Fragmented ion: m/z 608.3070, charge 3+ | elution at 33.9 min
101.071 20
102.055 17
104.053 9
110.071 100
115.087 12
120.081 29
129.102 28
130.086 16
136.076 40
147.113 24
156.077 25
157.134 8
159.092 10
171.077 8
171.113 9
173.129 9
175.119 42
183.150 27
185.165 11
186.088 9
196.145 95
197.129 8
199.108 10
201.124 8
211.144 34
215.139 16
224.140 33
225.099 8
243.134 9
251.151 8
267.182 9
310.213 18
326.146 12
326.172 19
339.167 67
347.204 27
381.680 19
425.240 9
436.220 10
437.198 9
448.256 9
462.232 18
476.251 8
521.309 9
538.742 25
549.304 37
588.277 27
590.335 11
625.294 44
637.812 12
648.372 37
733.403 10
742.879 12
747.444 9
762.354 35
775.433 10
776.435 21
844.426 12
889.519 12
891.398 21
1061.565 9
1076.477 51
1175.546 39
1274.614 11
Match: QLD(-18.01)PLVVGQEHYDTAR
Match confidence: fairly confident, 85%
Other contenders: none of these [doubtful, 15%]
Mods: dehydration on D3
Precursor error: -1.0 ppm
Intensity explained: 63%
Cleavages seen: 11 of 15
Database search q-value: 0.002
Residues whose order the peaks leave open: Q1-D3, G8-Q9, T14-A15
Ion assignments:
m/z 175.119: y1+
m/z 347.204: y3+
m/z 462.232: y4+
m/z 625.294: y5+
m/z 762.354: y6+
m/z 381.680: y6++
m/z 891.398: y7+
m/z 1076.477: y9+
m/z 538.742: y9++
m/z 1175.546: y10+
m/z 588.277: y10++
m/z 1274.614: y11+
m/z 637.812: y11++
m/z 742.879: y13++
m/z 339.167: b3+
m/z 436.220: b4+
m/z 549.304: b5+
m/z 648.372: b6+
m/z 747.444: b7+
m/z 1061.565: b10+
m/z 437.198: y7-H2O++
m/z 224.140: b2-H2O+
m/z 101.071: a1+
m/z 521.309: a5+
m/z 183.150: int. PL-CO
m/z 186.088: int. GQ
m/z 211.144: int. PL
m/z 310.213: int. PLV
m/z 102.055: immonium E
m/z 110.071: immonium H
m/z 136.076: immonium Y

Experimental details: The digesting enzyme was trypsin. Fragment ions were generated by HCD.